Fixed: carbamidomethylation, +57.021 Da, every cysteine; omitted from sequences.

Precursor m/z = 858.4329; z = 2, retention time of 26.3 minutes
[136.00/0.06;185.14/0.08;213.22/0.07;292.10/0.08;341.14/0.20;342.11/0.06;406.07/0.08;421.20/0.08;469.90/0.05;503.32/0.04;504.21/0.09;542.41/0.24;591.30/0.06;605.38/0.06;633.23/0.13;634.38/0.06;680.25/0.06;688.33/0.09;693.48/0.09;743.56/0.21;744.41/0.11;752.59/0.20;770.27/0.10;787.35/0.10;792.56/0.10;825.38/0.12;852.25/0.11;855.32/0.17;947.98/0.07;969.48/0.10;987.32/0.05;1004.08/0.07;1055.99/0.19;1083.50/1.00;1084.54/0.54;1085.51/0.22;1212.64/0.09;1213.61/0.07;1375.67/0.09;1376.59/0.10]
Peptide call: LVQYEPPQEEKRAE
Chance of being right: 90%
Mods: none
Molecular formula: C75H118N20O26
Calculated monoisotopic mass: 1714.8526 Da
Error: -0.8 ppm
Bonds covered: 5 of 13
Organism: Mus musculus
Stretches of unproven order: L1-V2, P6-E10, K11-E14
Fragment assignments:
* 136.00 = imm. Y
* 185.14 = a2
* 213.22 = b2
* 341.14 = b3
* 503.32 = y4
* 504.21 = b4
* 542.41 = y9 2+
* 605.38 = a5
* 633.23 = b5
* 634.38 = b5 M+1
* 688.33 = y11 2+
* 743.56 = y12-H2O 2+
* 752.59 = y12 2+
* 969.48 = y8-NH3
* 1083.50 = y9
* 1212.64 = y10
* 1375.67 = y11

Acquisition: The sample originates from Mus musculus. Recorded for this sample: strain: Swiss; material: brain synaptic membrane fraction; time: postnatal day 15; extract: immunoprecipitation, on-bead tryptic digest. Enzymatic digestion was performed using trypsin. The instrument in this experiment was Orbitrap Fusion Lumos; ions were fragmented by HCD. Expect fragment mass errors of up to 0.5 m/z.